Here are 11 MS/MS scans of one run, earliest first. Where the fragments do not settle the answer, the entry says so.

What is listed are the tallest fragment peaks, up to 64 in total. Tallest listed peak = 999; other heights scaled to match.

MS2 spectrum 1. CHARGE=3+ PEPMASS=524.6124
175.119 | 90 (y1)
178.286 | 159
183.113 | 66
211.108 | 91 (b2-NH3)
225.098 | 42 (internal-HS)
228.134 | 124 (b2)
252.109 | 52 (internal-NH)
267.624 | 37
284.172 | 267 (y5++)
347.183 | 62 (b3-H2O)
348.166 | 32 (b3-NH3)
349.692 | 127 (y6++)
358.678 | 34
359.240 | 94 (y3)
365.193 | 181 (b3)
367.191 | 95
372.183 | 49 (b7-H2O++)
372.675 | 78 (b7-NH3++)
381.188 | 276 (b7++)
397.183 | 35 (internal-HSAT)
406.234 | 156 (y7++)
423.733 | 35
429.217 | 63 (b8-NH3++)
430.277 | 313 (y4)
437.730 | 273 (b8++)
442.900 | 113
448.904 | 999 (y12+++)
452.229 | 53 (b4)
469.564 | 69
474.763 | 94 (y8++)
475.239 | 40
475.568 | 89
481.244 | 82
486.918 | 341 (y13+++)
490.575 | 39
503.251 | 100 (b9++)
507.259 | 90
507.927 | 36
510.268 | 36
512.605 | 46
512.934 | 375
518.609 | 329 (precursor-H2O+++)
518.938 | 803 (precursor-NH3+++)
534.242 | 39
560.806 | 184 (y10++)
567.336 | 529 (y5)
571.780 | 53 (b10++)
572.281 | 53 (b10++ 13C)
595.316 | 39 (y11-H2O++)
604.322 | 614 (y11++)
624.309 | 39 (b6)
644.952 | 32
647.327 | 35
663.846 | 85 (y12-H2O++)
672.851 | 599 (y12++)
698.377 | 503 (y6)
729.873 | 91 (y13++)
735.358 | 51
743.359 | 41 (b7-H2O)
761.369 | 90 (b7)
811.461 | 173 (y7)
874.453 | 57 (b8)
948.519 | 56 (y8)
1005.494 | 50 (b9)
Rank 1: LNHSATHLMHAALR
Confidence in the match: 0.99
Explained intensity: 84%
From protein: Alanine--tRNA ligase (alaS, Q8X3W8)
Residues: 562-575
Taxon: Escherichia coli
Precursor neutral mass: 1570.815 Da

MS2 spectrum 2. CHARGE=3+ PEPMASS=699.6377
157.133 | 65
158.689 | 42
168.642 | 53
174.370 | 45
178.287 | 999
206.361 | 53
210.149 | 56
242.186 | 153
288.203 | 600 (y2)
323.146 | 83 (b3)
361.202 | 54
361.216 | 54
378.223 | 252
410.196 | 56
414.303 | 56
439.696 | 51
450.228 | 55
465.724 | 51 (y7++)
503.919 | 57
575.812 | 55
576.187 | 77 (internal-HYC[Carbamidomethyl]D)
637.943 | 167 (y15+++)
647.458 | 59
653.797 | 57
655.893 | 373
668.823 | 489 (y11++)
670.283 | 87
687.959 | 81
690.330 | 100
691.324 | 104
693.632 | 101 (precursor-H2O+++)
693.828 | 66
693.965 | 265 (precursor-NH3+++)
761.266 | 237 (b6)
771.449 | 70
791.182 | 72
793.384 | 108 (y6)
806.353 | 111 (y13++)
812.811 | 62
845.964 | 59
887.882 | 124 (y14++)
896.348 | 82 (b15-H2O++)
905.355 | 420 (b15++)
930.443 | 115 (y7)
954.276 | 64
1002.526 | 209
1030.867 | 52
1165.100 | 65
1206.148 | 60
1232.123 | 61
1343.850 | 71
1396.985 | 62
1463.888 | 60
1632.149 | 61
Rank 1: ANHYC[Carbamidomethyl]DPATHHFNEDIR
Confidence in the match: 0.90
Explained intensity: 42%
From protein: DNA-cytosine methyltransferase (dcm, P0AEE0)
Residues: 126-142
Taxon: Escherichia coli
Precursor neutral mass: 2095.891 Da

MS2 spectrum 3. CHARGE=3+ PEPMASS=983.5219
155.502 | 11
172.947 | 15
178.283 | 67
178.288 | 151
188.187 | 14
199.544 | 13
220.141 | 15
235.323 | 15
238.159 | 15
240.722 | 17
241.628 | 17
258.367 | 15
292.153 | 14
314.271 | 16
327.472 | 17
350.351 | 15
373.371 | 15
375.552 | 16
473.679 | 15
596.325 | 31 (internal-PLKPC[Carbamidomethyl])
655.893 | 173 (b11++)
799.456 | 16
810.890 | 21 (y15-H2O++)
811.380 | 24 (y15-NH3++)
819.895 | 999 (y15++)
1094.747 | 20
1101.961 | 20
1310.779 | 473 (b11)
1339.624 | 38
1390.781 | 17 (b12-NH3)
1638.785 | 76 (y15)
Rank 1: SIRNPQLYPLKPC[Carbamidomethyl]KGTASM[Oxidation]TLGC[Carbamidomethyl]LVK
Confidence in the match: 0.60
Competing matches: another sequence or form (0.40)
Precursor neutral mass: 2947.544 Da

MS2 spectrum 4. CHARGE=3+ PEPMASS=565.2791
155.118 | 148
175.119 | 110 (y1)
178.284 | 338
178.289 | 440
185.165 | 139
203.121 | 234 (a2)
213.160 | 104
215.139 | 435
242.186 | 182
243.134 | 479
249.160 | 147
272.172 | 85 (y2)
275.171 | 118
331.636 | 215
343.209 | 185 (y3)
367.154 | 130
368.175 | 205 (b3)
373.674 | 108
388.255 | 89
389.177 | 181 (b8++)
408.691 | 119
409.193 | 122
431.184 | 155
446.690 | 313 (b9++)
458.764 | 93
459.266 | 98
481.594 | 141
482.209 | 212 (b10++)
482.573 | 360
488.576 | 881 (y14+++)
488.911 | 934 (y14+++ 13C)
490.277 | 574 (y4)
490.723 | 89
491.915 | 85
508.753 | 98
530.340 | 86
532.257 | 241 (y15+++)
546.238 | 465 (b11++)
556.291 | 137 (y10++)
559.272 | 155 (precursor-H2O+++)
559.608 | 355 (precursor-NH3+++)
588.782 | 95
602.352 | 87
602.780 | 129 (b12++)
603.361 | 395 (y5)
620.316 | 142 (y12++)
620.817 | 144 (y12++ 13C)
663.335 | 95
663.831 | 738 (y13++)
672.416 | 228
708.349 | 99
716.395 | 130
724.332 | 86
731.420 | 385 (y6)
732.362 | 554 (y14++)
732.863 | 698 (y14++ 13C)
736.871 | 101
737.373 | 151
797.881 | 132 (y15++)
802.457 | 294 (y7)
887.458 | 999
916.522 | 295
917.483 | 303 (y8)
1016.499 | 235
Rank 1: VMHSGAGHDAQIFAPR
Confidence in the match: 0.99
Explained intensity: 56%
From protein: Allantoate amidohydrolase (allC, P77425)
Residues: 351-366
Taxon: Escherichia coli
Precursor neutral mass: 1692.815 Da

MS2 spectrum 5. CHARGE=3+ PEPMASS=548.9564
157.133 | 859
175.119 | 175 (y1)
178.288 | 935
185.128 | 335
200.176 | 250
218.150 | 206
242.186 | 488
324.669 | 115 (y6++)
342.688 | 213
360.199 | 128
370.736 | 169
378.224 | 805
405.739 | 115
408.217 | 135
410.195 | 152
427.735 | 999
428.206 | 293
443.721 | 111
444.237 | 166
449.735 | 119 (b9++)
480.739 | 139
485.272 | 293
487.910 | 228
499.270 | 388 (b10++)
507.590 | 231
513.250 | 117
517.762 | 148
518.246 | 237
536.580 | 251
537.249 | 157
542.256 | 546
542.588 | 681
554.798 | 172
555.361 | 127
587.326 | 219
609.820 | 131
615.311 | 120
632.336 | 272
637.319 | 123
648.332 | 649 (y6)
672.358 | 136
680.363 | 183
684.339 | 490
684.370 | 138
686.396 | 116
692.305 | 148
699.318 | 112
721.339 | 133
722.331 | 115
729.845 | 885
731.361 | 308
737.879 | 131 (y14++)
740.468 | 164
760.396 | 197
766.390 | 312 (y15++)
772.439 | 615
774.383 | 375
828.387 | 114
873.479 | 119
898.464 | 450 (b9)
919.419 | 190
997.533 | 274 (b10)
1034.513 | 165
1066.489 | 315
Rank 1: IGAVKEGENVVGSETR
Confidence in the match: 0.90
Explained intensity: 14%
From protein: Protein RecA (recA, P0A7G8)
Residues: 229-244
Taxon: Escherichia coli
Precursor neutral mass: 1643.847 Da

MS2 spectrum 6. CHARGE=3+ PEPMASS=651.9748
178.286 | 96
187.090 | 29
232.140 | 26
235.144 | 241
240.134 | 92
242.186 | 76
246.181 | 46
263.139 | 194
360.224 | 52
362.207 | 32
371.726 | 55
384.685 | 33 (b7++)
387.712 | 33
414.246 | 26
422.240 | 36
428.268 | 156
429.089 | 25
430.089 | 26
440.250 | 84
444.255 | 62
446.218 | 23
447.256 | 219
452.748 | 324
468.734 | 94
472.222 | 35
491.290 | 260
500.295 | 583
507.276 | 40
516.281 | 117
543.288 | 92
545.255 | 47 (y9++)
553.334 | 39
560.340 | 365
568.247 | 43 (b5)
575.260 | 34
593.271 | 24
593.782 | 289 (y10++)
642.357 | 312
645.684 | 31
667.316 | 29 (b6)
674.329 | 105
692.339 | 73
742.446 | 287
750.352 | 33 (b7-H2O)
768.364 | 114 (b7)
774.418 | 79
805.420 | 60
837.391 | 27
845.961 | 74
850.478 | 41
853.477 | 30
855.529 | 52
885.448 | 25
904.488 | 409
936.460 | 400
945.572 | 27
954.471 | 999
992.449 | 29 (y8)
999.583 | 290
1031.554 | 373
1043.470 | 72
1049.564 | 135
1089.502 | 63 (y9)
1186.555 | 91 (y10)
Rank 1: HTTNNVTPPPEAC[Carbamidomethyl]TTWK
Confidence in the match: 0.90
Explained intensity: 9%
From protein: Iron-sulfur cluster repair protein YtfE (ytfE, P69506)
Residues: 172-188
Taxon: Escherichia coli
Precursor neutral mass: 1952.903 Da

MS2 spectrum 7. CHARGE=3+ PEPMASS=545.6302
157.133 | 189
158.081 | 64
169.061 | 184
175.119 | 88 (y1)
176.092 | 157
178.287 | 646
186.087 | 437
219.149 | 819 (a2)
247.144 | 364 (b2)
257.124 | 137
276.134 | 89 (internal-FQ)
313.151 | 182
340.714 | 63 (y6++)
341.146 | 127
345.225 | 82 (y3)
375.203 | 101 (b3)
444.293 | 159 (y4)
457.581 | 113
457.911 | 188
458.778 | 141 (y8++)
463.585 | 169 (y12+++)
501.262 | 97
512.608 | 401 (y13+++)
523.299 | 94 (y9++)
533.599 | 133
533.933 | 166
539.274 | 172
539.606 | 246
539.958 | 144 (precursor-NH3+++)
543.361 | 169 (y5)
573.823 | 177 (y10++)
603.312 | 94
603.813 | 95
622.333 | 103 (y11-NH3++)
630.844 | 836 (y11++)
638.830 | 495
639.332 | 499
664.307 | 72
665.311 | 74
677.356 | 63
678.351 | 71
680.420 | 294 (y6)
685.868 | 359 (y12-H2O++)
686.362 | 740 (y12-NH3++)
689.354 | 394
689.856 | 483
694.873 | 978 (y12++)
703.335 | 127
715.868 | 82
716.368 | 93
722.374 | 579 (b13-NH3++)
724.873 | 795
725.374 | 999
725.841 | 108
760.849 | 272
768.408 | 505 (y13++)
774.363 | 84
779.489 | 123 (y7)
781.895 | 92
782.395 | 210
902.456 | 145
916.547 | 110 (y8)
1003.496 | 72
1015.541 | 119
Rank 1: VFQNTEHVHVVGLR
Confidence in the match: 0.99
Explained intensity: 47%
From protein: Chromosome partition protein MukB (mukB, Q8XDG0)
Residues: 1452-1465
Taxon: Escherichia coli
Precursor neutral mass: 1633.869 Da

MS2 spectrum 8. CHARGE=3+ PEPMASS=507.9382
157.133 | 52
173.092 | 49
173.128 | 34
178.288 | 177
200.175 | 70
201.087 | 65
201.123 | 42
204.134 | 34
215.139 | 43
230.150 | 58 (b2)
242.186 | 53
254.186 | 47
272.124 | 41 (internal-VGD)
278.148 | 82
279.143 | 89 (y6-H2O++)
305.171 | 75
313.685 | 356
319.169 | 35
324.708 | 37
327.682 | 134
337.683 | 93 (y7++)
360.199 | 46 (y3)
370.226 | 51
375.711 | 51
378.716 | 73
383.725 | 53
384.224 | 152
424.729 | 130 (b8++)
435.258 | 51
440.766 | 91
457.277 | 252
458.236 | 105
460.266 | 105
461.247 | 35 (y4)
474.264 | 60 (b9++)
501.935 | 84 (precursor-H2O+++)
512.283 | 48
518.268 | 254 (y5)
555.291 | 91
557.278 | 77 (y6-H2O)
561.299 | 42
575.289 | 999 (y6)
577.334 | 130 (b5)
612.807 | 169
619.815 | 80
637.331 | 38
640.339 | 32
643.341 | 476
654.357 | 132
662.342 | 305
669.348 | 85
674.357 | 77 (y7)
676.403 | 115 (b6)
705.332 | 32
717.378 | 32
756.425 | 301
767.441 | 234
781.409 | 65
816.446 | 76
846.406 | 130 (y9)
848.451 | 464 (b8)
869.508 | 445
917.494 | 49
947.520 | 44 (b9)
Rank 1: TKYALVGDVGGTNAR
Confidence in the match: 0.99
Explained intensity: 36%
From protein: Glucokinase (glk, P0A6V9)
Residues: 2-16
Taxon: Escherichia coli
Precursor neutral mass: 1520.793 Da

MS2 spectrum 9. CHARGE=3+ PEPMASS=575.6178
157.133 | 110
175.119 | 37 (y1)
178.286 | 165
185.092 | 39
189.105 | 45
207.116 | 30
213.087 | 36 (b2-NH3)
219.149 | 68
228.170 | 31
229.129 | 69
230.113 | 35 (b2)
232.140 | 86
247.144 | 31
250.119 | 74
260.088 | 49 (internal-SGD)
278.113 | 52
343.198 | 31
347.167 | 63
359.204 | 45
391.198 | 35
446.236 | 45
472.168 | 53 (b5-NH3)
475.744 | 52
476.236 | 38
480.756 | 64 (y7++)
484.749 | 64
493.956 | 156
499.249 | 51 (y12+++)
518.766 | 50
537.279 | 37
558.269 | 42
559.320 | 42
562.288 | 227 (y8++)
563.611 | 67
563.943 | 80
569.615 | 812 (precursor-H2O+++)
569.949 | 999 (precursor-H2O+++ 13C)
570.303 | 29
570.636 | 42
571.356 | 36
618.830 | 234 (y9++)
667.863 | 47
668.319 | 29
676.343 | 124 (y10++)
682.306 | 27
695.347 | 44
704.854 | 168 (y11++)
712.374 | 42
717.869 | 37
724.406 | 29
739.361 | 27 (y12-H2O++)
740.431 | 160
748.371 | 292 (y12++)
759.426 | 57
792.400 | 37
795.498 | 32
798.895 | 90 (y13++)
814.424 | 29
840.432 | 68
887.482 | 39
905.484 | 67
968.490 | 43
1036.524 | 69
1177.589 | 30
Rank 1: QTSGDLYQMEQIRR
Confidence in the match: 0.99
Explained intensity: 56%
From protein: N-acetylneuraminate lyase (nanA, P0A6L5)
Residues: 166-179
Taxon: Escherichia coli
Precursor neutral mass: 1723.832 Da

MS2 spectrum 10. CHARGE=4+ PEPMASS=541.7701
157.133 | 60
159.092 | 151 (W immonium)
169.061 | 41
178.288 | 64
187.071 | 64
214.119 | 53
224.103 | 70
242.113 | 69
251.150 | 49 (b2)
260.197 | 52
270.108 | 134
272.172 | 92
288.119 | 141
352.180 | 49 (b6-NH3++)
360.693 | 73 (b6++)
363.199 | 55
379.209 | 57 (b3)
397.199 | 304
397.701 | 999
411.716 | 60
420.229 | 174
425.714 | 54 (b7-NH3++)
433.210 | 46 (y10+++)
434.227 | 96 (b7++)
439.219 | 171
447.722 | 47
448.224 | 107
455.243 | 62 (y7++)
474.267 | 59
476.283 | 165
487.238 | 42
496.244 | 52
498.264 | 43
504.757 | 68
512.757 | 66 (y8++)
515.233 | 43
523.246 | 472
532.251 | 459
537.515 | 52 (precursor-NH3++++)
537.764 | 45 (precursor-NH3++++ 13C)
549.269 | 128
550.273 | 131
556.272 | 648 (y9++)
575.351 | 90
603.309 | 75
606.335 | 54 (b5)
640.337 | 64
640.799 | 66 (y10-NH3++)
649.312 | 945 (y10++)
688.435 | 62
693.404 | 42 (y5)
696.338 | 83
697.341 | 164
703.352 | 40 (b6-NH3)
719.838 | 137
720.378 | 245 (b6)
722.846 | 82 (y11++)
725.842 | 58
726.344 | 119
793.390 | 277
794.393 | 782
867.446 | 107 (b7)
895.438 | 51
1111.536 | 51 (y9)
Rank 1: LHQINNFWSDSEYRLNK
Confidence in the match: 0.99
Explained intensity: 33%
Precursor neutral mass: 2163.051 Da

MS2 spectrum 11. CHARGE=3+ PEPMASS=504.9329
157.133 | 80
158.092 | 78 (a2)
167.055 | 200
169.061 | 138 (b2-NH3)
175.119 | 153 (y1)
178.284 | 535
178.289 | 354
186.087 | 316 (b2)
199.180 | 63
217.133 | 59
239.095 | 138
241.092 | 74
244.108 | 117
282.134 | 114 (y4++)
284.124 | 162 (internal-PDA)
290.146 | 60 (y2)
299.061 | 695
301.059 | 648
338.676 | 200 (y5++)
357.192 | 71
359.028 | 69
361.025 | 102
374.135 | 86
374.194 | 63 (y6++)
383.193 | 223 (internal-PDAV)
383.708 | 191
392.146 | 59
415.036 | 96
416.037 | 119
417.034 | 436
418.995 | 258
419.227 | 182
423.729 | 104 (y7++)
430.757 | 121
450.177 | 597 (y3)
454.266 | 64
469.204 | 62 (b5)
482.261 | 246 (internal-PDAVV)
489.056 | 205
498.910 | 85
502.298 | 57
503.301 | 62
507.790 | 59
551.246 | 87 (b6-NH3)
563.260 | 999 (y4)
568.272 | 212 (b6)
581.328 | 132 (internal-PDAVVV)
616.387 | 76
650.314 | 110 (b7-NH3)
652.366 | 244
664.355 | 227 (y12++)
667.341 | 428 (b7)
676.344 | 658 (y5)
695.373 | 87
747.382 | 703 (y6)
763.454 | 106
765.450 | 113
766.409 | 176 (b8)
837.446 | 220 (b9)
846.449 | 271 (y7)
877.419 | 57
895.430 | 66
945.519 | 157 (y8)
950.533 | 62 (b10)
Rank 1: ANPDAVVVAIIC[Carbamidomethyl]DR
Confidence in the match: 0.99
Explained intensity: 54%
From protein: Cysteine synthase B (cysM, P16703)
Residues: 269-282
Taxon: Escherichia coli
Precursor neutral mass: 1511.777 Da

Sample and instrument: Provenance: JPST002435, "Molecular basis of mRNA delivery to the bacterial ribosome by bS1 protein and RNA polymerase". Species sampled: Escherichia coli. Sample details: fraction: peptide SEC fraction 11. Protease for the digest: trypsin. The instrument used was Orbitrap Fusion Lumos.